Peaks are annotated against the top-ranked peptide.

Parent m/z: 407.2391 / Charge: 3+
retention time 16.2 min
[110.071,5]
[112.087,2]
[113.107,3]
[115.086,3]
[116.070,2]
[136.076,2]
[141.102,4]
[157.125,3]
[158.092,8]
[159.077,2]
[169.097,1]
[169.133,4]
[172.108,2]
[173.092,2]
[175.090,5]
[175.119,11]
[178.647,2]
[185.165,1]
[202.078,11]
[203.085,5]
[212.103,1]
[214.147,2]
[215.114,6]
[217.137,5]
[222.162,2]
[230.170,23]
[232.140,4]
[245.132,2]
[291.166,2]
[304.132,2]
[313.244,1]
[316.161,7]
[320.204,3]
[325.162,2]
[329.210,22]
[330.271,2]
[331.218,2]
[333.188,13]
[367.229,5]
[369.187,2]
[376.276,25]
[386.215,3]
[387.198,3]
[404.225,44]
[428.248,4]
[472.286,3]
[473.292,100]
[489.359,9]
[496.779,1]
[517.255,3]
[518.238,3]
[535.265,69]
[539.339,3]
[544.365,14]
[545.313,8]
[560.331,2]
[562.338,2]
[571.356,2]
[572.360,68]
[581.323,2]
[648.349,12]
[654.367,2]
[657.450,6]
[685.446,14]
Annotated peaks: 112.09 -> imm(R-NH3) | 158.09 -> y1-NH3 | 159.08 -> internal-TG | 173.09 -> internal-AT | 175.09 -> internal-MA-CO | 175.12 -> y1 | 203.09 -> internal-MA | 215.11 -> y2-NH3 | 217.14 -> internal-IM-CO | 230.17 -> cleaved tag | 232.14 -> y2 | 245.13 -> internal-IM | 304.13 -> internal-MAT | 316.16 -> y3-NH3 | 330.27 -> a1 | 333.19 -> y3 | 386.22 -> y4-H2O | 387.20 -> y4-NH3 | 404.23 -> y4 | 473.29 -> b2 | 517.26 -> y5-H2O | 518.24 -> y5-NH3 | 535.27 -> y5 | 544.37 -> a3 | 572.36 -> b3 | 648.35 -> y6 | 657.45 -> a4 | 685.45 -> b4
Candidate peptides:
- K[+229.1629]DVIMATGR - 0.95
Modifications: a TMT 6/10/11-plex tag on K1 | Formula: C49[13C]4H95N14[15N]O15S | Bond coverage: 7 of 8 | Order not fixed by the main ion series: K1-D2

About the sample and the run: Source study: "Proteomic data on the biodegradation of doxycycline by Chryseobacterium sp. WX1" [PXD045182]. The sample was prepared from Chryseobacterium sp. P567. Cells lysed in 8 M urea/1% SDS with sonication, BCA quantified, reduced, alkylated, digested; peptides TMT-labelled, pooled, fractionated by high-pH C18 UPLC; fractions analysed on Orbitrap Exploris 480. Protease for the digest: trypsin. Acquisition details: instrument Orbitrap Exploris 480, fragmentation HCD.